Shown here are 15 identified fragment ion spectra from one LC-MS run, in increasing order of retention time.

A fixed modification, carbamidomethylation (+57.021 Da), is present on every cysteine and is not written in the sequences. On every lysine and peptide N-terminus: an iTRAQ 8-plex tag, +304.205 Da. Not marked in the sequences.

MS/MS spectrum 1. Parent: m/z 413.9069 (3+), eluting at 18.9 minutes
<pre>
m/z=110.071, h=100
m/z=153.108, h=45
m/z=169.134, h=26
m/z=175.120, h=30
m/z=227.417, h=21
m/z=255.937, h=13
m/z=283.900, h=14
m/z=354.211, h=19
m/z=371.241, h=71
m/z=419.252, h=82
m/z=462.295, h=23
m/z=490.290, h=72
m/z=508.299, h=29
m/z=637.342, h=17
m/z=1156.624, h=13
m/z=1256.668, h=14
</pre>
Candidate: NAIEHPVR
Estimated probability: 0.99
Other possibilities: -
Chemical formula: C47[13C]7H90N17[15N]O15
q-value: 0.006
Assigned peaks: 110.071: immonium H | 175.120: y1 | 354.211: y3-17 | 371.241: y3 | 419.252: b1 | 462.295: a2 | 490.290: b2 | 508.299: y4 | 637.342: y5

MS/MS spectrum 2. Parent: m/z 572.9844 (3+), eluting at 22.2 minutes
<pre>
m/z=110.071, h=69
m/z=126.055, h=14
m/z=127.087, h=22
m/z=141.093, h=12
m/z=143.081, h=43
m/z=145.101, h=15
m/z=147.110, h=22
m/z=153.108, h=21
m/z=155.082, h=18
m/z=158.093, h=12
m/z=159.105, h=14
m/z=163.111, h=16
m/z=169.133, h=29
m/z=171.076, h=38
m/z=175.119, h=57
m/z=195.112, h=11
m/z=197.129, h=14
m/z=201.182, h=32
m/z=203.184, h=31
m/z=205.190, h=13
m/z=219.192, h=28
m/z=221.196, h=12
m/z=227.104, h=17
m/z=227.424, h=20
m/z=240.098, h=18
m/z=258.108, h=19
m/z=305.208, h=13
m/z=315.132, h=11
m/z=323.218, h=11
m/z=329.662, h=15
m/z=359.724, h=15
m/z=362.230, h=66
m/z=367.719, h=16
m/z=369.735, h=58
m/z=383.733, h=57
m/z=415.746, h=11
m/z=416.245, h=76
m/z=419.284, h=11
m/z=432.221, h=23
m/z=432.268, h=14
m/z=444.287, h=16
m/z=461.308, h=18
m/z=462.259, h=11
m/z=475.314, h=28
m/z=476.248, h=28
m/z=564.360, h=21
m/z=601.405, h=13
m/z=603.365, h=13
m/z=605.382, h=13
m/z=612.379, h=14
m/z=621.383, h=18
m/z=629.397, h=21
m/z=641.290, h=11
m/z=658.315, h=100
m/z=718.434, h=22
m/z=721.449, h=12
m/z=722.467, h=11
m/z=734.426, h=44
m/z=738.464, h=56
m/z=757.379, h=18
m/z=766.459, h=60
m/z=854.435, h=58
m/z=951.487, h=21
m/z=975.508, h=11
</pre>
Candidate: RPAHPPVPEAGER
Estimated probability: 0.99
Other possibilities: -
Chemical formula: C68[13C]7H121N24[15N]O21
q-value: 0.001
Assigned peaks: 110.071: immonium H | 158.093: y1-17 | 175.119: y1 | 240.098: EAG-18 internal | 258.108: EAG internal | 329.662: y6^2 | 383.733: b4^2 | 432.221: y4 | 432.268: b5^2 | 461.308: b1 | 476.248: y9^2 | 601.405: a3 | 612.379: b3-17 | 629.397: b3 | 641.290: y6-17 | 658.315: y6 | 738.464: a4 | 757.379: y7 | 766.459: b4 | 854.435: y8 | 951.487: y9

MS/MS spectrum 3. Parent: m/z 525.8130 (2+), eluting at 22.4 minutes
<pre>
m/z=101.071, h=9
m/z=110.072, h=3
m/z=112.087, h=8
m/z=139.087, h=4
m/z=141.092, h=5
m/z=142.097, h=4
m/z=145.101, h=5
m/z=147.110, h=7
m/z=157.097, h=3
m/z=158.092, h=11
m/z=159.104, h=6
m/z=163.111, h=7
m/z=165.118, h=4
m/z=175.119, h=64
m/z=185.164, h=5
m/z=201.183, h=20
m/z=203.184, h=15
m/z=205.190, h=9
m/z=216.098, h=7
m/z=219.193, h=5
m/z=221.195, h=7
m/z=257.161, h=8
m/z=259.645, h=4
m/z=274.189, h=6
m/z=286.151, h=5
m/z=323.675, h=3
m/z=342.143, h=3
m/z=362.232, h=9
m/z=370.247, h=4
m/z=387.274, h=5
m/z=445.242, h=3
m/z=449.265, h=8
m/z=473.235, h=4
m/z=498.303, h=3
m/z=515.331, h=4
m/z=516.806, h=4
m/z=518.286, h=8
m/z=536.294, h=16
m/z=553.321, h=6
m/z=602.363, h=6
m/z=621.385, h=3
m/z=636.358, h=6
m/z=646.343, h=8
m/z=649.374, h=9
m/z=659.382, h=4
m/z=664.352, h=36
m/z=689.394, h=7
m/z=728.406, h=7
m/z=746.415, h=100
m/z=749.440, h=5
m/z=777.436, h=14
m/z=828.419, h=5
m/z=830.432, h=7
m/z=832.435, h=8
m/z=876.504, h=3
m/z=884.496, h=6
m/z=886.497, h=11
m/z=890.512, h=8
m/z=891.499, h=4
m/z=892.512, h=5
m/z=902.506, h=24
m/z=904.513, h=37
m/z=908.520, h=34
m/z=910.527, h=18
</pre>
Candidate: GSSQLVR
Estimated probability: 0.98
Other possibilities: -
Chemical formula: C37[13C]7H79N14[15N]O14
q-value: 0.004
Assigned peaks: 101.071: immonium Q | 112.087: immonium R-17 | 158.092: y1-17 | 175.119: y1 | 257.161: y2-17 | 274.189: y2 | 362.232: b1 | 370.247: y3-17 | 387.274: y3 | 449.265: b2 | 498.303: y4-17 | 515.331: y4 | 516.806: p-18^2 | 518.286: b3-18 | 536.294: b3 | 602.363: y5 | 636.358: a4 | 646.343: b4-18 | 664.352: b4 | 689.394: y6 | 749.440: a5 | 777.436: b5 | 876.504: b6

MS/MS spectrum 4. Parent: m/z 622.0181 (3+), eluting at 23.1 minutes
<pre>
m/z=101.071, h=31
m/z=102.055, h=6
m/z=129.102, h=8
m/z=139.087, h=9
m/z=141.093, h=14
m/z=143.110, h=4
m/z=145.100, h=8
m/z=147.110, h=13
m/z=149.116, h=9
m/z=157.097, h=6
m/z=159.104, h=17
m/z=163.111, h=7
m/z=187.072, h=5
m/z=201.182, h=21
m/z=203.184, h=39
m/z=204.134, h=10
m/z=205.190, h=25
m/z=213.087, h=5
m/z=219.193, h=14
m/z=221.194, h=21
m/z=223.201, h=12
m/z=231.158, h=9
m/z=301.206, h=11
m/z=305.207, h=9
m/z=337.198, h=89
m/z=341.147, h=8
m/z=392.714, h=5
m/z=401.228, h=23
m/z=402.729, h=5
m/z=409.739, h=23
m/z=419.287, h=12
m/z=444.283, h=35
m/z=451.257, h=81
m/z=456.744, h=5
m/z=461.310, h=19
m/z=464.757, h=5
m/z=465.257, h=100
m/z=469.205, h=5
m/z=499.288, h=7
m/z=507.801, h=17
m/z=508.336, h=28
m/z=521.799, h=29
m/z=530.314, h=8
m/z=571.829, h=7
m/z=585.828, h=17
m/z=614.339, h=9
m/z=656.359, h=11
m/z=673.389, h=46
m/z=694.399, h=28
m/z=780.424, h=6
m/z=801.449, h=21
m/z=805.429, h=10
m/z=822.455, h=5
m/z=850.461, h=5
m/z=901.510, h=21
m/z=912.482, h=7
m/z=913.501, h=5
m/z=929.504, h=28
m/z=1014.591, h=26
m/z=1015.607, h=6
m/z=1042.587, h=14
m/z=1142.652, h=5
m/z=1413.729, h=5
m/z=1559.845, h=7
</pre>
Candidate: RPDQQLQGEGK
Estimated probability: 0.99
Other possibilities: -
Chemical formula: C65[13C]14H134N24[15N]2O25
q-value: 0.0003
Assigned peaks: 101.071: immonium Q | 102.055: immonium E | 187.072: GE internal | 213.087: PD internal | 231.158: b1^2 | 337.198: b3^2 | 392.714: b4-17^2 | 401.228: b4^2 | 402.729: y5-18^2 | 456.744: b5-17^2 | 461.310: b1 | 465.257: b5^2 | 508.336: y2 | 521.799: b6^2 | 585.828: b7^2 | 614.339: b8^2 | 656.359: b3-17 | 673.389: b3 | 694.399: y4 | 801.449: b4 | 805.429: y5-17 | 822.455: y5 | 901.510: a5 | 912.482: b5-17 | 929.504: b5 | 1014.591: a6 | 1042.587: b6 | 1413.729: b10

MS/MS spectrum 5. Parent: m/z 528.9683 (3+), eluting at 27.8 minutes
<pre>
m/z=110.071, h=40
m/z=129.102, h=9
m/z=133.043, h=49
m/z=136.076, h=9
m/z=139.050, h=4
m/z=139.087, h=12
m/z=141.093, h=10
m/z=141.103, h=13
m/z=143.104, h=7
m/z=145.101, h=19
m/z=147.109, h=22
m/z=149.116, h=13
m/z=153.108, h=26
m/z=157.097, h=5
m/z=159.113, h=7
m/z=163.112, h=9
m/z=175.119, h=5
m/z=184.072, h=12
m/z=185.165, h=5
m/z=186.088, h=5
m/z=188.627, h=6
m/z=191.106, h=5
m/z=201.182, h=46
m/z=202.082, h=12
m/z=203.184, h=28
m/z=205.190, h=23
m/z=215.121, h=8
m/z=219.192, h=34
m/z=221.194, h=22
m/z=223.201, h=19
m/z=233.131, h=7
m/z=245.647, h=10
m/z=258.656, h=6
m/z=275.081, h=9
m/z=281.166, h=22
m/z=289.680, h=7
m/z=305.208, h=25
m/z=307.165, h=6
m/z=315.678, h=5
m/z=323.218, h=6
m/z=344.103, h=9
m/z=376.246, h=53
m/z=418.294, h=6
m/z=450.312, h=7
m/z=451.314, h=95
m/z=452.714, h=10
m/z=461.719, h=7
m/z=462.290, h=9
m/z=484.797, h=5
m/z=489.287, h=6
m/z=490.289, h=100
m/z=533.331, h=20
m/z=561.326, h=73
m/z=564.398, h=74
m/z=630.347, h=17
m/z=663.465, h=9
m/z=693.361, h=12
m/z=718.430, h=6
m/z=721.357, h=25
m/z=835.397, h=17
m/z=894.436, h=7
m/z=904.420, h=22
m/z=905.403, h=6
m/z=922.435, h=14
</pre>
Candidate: ANACNSVIK
Estimated probability: 0.99
Other possibilities: -
Chemical formula: C53[13C]14H117N19[15N]2O20S
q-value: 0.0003
Assigned peaks: 133.043: immonium C(cam) | 184.072: NS-18 internal | 186.088: NA internal | 202.082: NS internal | 275.081: CN internal | 305.208: cleaved tag | 376.246: b1 | 451.314: y1 | 462.290: a2 | 490.289: b2 | 533.331: a3 | 561.326: b3 | 564.398: y2 | 663.465: y3 | 693.361: a4 | 721.357: b4 | 835.397: b5 | 894.436: a6 | 904.420: b6-18 | 905.403: b6-17 | 922.435: b6

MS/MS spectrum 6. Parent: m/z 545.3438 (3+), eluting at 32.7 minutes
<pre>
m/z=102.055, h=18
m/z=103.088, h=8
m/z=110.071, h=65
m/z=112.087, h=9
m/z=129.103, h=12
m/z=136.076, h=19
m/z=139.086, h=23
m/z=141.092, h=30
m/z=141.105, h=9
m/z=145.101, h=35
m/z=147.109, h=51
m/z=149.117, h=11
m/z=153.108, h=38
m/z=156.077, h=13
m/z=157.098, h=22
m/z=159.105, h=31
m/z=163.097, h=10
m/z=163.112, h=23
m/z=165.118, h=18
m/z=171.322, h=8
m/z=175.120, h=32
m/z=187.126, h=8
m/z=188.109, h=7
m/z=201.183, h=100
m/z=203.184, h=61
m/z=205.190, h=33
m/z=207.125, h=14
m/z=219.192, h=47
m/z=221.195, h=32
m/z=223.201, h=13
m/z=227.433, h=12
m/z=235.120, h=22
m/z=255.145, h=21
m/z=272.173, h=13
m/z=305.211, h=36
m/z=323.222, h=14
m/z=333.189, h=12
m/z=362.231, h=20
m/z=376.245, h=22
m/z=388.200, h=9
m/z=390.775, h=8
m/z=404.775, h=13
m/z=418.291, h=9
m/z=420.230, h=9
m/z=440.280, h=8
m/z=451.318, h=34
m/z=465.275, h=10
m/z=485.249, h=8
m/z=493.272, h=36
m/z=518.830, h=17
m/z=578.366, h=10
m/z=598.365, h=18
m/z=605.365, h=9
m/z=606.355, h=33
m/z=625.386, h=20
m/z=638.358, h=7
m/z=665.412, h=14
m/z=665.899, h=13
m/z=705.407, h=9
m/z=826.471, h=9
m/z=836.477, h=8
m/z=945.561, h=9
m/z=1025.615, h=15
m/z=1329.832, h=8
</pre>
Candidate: AKVEVNIPR
Estimated probability: 0.90
Other possibilities: -
Chemical formula: C59[13C]14H128N20[15N]2O19
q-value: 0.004
Assigned peaks: 102.055: immonium E | 112.087: immonium R-17 | 175.120: y1 | 255.145: y2-17 | 272.173: y2 | 305.211: cleaved tag | 376.245: b1 | 404.775: b2^2 | 518.830: b4^2 | 598.365: y5 | 625.386: b6^2 | 826.471: y7

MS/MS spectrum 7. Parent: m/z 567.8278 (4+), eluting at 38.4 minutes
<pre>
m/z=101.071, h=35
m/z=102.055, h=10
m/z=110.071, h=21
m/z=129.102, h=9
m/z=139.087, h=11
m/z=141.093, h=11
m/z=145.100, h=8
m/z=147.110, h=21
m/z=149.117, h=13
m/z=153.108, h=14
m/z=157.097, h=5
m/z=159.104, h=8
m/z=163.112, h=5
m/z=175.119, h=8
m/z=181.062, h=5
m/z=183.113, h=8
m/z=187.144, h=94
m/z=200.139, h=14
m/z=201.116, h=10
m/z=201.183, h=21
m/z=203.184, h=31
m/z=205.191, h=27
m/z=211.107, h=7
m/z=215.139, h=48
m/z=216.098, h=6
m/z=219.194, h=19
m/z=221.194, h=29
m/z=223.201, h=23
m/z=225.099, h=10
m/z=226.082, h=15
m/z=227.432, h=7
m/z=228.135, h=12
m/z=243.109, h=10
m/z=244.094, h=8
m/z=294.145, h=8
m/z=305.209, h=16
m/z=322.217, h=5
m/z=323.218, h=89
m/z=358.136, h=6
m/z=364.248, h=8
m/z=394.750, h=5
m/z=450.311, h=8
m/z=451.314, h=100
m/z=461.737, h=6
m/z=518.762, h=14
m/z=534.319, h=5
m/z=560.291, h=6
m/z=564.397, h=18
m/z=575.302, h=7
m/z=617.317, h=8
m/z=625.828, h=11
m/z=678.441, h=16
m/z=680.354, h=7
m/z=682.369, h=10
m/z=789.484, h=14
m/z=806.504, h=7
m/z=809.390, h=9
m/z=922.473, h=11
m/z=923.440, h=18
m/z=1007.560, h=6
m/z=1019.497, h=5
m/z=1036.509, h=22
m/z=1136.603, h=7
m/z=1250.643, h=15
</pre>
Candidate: TLISSSNENLVQNLK
Estimated probability: 0.99
Other possibilities: -
Chemical formula: C84[13C]14H170N26[15N]2O32
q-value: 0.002
Assigned peaks: 101.071: immonium Q | 102.055: immonium E | 305.209: cleaved tag | 451.314: y1 | 564.397: y2 | 678.441: y3 | 806.504: y4 | 1007.560: b7 | 1136.603: b8 | 1250.643: b9

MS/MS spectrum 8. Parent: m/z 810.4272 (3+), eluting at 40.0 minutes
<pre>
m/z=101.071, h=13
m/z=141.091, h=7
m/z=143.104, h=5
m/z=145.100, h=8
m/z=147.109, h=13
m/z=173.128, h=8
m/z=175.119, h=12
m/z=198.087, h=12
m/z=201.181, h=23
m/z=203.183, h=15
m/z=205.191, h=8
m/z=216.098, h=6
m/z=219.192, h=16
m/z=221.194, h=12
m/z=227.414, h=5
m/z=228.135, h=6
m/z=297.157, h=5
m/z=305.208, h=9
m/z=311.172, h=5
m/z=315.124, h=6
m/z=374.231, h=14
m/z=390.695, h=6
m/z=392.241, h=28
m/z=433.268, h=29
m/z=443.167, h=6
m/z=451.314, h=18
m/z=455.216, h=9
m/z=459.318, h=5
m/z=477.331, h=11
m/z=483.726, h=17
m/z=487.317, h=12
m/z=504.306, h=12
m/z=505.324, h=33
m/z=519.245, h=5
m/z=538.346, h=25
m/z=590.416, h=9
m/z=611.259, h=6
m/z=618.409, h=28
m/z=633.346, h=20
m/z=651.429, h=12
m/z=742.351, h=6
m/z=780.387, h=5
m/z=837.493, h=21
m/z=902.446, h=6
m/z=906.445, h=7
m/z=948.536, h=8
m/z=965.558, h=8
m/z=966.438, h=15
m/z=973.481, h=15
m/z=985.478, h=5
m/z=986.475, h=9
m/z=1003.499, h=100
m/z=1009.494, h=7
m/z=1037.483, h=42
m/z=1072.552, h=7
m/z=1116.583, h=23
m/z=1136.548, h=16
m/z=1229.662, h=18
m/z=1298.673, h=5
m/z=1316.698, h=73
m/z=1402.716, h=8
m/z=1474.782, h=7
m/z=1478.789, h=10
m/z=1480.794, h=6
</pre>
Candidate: QAEM[Oxidation]EGAVQSIQGELSK
Estimated probability: 0.99
Other possibilities: -
Chemical formula: C88[13C]14H173N27[15N]2O36S
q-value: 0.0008
Assigned peaks: 101.071: immonium Q | 305.208: cleaved tag | 433.268: b1 | 451.314: y1 | 504.306: b2 | 538.346: y2 | 633.346: b3 | 651.429: y3 | 780.387: b4 | 837.493: y5 | 902.446: b6-64 | 965.558: y6 | 966.438: b6 | 973.481: b7-64 | 1037.483: b7 | 1072.552: b8-64 | 1136.548: b8

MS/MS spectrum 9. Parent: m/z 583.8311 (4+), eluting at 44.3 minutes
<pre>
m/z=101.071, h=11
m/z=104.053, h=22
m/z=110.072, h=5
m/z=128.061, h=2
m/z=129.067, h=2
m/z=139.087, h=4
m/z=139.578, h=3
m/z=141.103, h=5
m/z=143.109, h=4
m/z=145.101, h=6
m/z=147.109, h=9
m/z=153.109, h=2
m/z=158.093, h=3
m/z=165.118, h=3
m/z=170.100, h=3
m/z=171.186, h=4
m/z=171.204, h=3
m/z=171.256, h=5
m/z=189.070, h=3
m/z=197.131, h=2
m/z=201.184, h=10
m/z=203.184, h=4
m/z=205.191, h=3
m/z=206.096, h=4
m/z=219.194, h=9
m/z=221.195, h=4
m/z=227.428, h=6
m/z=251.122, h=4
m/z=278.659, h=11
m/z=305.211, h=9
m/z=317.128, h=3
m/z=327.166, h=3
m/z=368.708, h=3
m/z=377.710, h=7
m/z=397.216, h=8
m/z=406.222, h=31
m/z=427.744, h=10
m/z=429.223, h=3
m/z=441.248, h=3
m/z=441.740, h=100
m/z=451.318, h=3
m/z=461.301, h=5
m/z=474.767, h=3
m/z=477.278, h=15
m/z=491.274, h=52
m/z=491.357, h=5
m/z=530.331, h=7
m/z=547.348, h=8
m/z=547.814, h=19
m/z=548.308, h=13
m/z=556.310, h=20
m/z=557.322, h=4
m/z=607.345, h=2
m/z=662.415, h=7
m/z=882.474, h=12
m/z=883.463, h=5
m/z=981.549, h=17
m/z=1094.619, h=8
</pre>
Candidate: HNPTGAVLFMGQINKP
Estimated probability: 0.90
Other possibilities: -
Chemical formula: C91[13C]14H170N28[15N]2O27S
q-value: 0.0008
Assigned peaks: 101.071: immonium Q | 104.053: immonium M | 110.072: immonium H | 129.067: GA internal | 189.070: MG internal | 278.659: b2^2 | 305.211: cleaved tag | 317.128: MGQ internal | 327.166: PTGA internal | 368.708: b4-18^2 | 377.710: b4^2 | 397.216: b5-18^2 | 406.222: b5^2 | 441.740: b6^2 | 491.274: b7^2 | 547.348: NK internal | 547.814: b8^2 | 556.310: b2 | 662.415: y3 | 882.474: b6 | 981.549: b7 | 1094.619: b8

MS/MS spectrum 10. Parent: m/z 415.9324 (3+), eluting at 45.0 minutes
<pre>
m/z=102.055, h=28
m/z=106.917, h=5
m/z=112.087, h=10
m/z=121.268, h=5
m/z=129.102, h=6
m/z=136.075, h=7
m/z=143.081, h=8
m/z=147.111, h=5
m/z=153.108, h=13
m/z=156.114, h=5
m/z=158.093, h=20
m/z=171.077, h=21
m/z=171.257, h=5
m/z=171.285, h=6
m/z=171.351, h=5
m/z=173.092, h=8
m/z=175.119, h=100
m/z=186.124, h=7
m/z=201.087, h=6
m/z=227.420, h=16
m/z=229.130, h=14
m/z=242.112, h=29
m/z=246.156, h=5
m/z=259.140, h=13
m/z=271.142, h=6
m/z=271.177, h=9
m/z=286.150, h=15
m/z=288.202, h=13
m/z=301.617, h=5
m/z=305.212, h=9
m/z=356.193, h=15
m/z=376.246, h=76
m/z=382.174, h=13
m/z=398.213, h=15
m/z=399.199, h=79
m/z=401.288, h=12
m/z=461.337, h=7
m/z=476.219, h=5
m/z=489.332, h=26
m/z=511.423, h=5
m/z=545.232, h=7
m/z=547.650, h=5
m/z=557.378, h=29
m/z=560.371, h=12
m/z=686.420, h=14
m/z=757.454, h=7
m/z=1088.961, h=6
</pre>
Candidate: ALAEGVLLR
Estimated probability: 0.99
Other possibilities: -
Chemical formula: C49[13C]7H100N15[15N]O15
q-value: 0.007
Assigned peaks: 102.055: immonium E | 112.087: immonium R-17 | 158.093: y1-17 | 173.092: AE-28 internal | 175.119: y1 | 201.087: AE internal | 271.177: y2-17 | 288.202: y2 | 305.212: cleaved tag | 376.246: b1 | 401.288: y3 | 461.337: a2 | 489.332: b2 | 557.378: y5 | 560.371: b3 | 686.420: y6 | 757.454: y7

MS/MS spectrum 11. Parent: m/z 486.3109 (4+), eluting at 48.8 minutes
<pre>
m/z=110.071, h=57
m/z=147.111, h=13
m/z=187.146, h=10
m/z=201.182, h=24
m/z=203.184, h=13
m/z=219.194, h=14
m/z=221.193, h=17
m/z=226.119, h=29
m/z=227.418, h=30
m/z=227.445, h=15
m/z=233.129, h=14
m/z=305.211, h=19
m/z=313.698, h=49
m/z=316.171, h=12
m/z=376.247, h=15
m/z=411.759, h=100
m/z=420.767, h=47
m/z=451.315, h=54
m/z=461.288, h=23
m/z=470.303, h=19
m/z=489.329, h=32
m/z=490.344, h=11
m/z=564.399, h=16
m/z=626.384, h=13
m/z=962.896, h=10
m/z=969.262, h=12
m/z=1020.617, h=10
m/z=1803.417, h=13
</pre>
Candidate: AIHLTVPQLTLK
Estimated probability: 0.99
Other possibilities: -
Chemical formula: C76[13C]14H156N22[15N]2O22
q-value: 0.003
Assigned peaks: 110.071: immonium H | 226.119: PQ internal | 305.211: cleaved tag | 313.698: b3^2 | 376.247: b1 | 411.759: b5-18^2 | 420.767: b5^2 | 451.315: y1 | 461.288: b6-18^2 | 470.303: b6^2 | 489.329: b2 | 564.399: y2 | 626.384: b3

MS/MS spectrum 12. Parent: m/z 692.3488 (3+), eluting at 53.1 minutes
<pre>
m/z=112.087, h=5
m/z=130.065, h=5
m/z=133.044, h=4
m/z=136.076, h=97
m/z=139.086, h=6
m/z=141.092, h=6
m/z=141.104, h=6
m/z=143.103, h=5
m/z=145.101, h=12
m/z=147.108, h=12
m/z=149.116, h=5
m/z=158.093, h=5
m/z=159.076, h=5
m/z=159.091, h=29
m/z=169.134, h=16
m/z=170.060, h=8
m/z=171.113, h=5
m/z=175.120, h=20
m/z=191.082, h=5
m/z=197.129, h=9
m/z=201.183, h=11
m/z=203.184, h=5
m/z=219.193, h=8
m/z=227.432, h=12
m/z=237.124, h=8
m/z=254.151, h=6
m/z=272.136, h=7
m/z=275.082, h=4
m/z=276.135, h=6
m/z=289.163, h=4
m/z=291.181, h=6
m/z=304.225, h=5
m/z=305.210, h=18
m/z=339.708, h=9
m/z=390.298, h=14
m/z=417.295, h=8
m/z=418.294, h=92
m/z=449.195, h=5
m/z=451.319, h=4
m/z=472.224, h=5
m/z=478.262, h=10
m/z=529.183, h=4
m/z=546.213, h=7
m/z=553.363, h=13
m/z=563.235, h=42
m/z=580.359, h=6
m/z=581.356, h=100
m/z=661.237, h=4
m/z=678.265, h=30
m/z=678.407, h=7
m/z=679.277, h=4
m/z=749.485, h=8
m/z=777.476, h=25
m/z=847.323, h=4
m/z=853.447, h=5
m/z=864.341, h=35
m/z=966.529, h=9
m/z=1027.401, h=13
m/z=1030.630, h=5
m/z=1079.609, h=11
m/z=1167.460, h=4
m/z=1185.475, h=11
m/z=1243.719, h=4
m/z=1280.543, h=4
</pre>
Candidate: IYPVLGTYWDNCNR
Estimated probability: 0.99
Other possibilities: -
Chemical formula: C87[13C]7H139N24[15N]O26S
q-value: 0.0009
Assigned peaks: 112.087: immonium R-17 | 133.044: immonium C(cam) | 136.076: immonium Y | 158.093: y1-17 | 159.076: GT internal | 159.091: immonium W | 169.134: PV-28 internal | 171.113: LG internal | 175.120: y1 | 197.129: PV internal | 272.136: y2-17 | 275.082: NC internal | 289.163: y2 | 305.210: cleaved tag | 390.298: a1 | 418.294: b1 | 449.195: y3 | 546.213: y4-17 | 553.363: a2 | 563.235: y4 | 581.356: b2 | 661.237: y5-17 | 678.265: y5 | 678.407: b3 | 749.485: a4 | 777.476: b4 | 847.323: y6-17 | 864.341: y6 | 1027.401: y7 | 1030.630: b7-18 | 1167.460: y9-18 | 1185.475: y9 | 1280.543: y10-18

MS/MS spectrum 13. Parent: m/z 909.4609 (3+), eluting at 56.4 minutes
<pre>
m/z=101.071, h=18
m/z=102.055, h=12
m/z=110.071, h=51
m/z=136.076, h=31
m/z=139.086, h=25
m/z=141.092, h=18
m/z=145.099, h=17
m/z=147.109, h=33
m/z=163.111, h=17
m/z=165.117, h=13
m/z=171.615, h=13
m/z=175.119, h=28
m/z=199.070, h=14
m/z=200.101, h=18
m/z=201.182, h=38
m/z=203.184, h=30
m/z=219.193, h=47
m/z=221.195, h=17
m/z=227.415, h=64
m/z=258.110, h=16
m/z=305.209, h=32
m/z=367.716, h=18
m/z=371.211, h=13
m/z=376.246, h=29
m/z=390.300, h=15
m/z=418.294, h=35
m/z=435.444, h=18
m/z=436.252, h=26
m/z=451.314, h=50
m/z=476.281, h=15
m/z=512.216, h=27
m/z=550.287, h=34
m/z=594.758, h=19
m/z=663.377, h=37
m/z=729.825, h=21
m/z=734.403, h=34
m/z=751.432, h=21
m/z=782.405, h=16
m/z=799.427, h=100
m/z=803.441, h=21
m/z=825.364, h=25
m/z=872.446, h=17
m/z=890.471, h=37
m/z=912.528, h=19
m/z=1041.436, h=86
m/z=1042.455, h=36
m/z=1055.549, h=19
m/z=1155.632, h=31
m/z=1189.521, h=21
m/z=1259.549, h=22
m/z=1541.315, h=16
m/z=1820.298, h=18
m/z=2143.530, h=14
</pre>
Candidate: ASCSDSEFAQALTAALPPESLTR
Estimated probability: 0.90
Other possibilities: -
Chemical formula: C109[13C]7H188N31[15N]O41S
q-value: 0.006
Assigned peaks: 101.071: immonium Q | 102.055: immonium E | 175.119: y1 | 305.209: cleaved tag | 376.246: b1 | 476.281: y4 | 734.403: y14^2 | 782.405: y7-17 | 799.427: y7 | 825.364: b5 | 912.528: y8 | 1041.436: b7 | 1155.632: y11 | 1259.549: b9

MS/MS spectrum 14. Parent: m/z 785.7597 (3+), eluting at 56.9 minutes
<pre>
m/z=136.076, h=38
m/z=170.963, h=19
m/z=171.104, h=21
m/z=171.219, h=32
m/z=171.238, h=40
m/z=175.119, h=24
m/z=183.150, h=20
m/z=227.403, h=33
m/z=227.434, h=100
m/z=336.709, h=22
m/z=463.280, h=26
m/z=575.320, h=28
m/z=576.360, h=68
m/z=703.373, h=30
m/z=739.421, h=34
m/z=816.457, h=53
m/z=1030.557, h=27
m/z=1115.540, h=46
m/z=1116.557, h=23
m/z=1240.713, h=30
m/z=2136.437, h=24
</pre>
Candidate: SALYSSSDPLTLLQADTLR
Estimated probability: 0.90
Other possibilities: -
Chemical formula: C96[13C]7H171N26[15N]O35
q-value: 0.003
Assigned peaks: 136.076: immonium Y | 175.119: y1 | 463.280: b2 | 575.320: y5 | 576.360: b3 | 703.373: y6 | 739.421: b4 | 816.457: y7 | 1115.540: b8 | 1240.713: y11

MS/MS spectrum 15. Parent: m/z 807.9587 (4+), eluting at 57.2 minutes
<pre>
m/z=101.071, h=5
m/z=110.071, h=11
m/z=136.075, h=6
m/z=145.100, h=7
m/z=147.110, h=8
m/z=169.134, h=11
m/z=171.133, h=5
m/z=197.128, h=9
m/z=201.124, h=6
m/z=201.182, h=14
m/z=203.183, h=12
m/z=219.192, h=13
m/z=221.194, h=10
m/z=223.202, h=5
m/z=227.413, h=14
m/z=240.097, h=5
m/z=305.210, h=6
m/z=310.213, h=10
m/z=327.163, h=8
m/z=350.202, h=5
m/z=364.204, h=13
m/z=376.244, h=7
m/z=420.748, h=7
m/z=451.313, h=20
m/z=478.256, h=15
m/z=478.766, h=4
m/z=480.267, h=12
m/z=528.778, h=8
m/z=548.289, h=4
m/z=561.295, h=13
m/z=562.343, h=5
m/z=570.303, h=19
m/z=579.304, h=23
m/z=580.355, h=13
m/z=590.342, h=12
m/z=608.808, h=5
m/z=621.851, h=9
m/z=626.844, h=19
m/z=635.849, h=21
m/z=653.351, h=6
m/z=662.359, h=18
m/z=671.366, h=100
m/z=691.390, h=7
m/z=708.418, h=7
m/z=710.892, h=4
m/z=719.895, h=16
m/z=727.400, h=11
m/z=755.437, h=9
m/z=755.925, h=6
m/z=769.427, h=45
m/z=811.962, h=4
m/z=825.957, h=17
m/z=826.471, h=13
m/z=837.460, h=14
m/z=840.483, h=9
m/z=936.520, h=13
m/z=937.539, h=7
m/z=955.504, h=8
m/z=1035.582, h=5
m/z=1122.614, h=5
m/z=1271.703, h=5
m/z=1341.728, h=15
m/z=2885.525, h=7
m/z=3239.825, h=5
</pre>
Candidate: AVDHINTTIAPVLISSGLSVVEQEK
Estimated probability: 0.90
Other possibilities: -
Chemical formula: C129[13C]14H242N36[15N]2O45
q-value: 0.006
Assigned peaks: 101.071: immonium Q | 110.071: immonium H | 305.210: cleaved tag | 310.213: PVL internal | 364.204: b4^2 | 376.244: b1 | 420.748: b5^2 | 451.313: y1 | 562.343: a3 | 570.303: b8-17^2 | 580.355: y2 | 590.342: b3 | 626.844: b9-17^2 | 662.359: b10-17^2 | 691.390: y3-17 | 708.418: y3 | 710.892: b11-17^2 | 727.400: b4 | 837.460: y4 | 840.483: b5 | 936.520: y5 | 1035.582: y6 | 1122.614: y7

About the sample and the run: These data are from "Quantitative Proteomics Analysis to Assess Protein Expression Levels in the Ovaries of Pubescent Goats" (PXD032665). organism=Capra hircus. Experimental condition: strain: Anhui white goat; material: ovary; itraq mix: prepubertal and pubertal ovaries. The peptides result from digestion with trypsin. Instrument = Q Exactive HF.